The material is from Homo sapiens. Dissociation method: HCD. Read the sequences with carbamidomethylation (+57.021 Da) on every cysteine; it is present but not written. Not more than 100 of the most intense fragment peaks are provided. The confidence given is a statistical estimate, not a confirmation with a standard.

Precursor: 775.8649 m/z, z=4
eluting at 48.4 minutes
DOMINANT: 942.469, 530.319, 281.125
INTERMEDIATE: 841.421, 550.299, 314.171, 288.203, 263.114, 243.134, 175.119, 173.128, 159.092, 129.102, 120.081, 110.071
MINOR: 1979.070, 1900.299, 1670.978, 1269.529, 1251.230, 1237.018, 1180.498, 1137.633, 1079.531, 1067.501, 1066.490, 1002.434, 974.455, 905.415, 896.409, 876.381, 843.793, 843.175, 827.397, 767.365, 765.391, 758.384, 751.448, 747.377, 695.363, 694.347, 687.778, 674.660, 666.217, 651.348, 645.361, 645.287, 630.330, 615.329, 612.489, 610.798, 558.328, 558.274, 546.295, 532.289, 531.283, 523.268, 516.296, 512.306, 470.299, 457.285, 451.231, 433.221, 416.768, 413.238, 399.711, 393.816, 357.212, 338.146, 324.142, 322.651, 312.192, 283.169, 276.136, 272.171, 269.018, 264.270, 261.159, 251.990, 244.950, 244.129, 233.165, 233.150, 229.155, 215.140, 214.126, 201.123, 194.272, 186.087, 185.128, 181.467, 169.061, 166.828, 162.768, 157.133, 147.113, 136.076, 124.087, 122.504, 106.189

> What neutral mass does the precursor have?
It is 3099.430 Da, since (m/z − 1.00728) × 4 gives that value.

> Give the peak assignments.
942.469 = y7, 288.203 = y2, 110.071 = imm H, 841.421 = y6, 159.092 = imm W, 550.299 = b5, 175.119 = y1, 120.081 = imm F, 747.377 = b7-H2O, 765.391 = b7, 694.347 = y5, 136.076 = imm Y, 532.289 = b5-H2O, 758.384 = y11++, 1067.501 = b9 M+1, 1066.490 = b9, 651.348 = b6, 531.283 = y4, 1079.531 = y8

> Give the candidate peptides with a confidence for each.
EHGIITNWDDM[Oxidation]EKIWHHTFYNELR
Conf.: firm

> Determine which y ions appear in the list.
y1, y2, y4, y5, y6, y7, y8 and y11.